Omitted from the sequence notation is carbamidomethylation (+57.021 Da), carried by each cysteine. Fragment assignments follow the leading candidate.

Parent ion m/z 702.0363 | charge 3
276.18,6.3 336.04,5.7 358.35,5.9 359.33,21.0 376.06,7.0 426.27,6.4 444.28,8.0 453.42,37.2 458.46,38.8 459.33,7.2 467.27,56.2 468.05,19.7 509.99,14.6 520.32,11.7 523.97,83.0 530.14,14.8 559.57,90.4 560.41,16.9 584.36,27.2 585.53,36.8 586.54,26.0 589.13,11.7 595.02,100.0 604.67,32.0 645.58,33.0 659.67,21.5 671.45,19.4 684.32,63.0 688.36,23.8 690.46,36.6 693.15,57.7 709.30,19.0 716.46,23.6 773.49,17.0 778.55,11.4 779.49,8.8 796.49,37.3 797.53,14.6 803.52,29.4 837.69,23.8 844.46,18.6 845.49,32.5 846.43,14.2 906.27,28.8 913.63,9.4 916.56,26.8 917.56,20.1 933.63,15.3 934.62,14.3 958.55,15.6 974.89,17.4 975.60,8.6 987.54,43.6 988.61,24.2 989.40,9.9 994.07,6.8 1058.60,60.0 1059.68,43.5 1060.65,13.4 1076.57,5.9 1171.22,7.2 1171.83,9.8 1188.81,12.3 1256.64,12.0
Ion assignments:
mz,ion
688.36,y5
803.52,y6
987.54,y8
1058.60,y9
530.14,y9²⁺
974.89,y17²⁺
796.49,b7
933.63,b8
467.27,b8²⁺
523.97,b9²⁺
559.57,b10²⁺
1188.81,b11
595.02,b11²⁺
837.69,b15²⁺
906.27,b16²⁺
604.67,b16³⁺
276.18,y2-H2O
671.45,y5-NH3
778.55,b7-H2O
916.56,y7 or b8-NH3
797.53,b7 13C
988.61,y8 13C
1059.68,y9 13C
Candidate peptides:
- RPVLNESHLAAIDQEHFK, probability 50%
- RPVLNESHIAAIDQEHFK, probability 50%
These differ only by I and L, which have the same mass.
Precursor neutral mass: 2103.087 Da

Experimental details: Sample source (organism): Staphylococcus aureus subsp. aureus str. Newman. Protease: trypsin. MS2 resolution: low (0.5 m/z tolerance).